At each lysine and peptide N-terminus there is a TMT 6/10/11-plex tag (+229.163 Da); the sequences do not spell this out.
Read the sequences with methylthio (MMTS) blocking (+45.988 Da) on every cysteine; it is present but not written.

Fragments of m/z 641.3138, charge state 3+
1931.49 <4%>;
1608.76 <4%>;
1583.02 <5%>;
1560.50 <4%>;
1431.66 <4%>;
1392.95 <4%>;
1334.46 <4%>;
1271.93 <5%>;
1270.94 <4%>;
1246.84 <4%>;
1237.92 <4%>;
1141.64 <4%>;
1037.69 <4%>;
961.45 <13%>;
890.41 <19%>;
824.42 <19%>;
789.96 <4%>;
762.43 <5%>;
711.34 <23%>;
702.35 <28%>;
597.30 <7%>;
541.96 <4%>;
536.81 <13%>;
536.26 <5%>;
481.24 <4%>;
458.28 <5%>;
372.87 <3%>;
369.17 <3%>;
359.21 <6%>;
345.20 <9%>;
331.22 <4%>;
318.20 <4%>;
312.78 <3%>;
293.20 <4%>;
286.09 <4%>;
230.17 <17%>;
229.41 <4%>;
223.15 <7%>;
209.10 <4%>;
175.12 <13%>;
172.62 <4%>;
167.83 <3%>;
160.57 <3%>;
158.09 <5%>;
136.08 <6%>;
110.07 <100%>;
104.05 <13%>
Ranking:
#1 EVEN[+0.9840]MGAHLNAYSTR (secure)
Mass error: -0.4 ppm
Share of listed intensity explained: 67%
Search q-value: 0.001
Protein: Cytochrome b-c1 complex subunit 1, mitochondrial (UQCRC1, A0A5F9DIE5)
Species: Oryctolagus cuniculus
Observed mass: 1920.920 Da
Fragment annotation: Imm-M 104.05, Imm-H 110.07, Imm-Y 136.08, y1-NH3 158.09, y1 175.12, AH internal 209.10, intact tag 230.17, a1 331.22, b1 359.21, b2 458.28, y8^2 481.24, y5 597.30, b4 702.35, y6 711.34, y7 824.42, b6 890.41, b7 961.45

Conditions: This one is from Oryctolagus cuniculus. Digestion protease: trypsin. MS2 spectra: HCD, acquired on Q Exactive.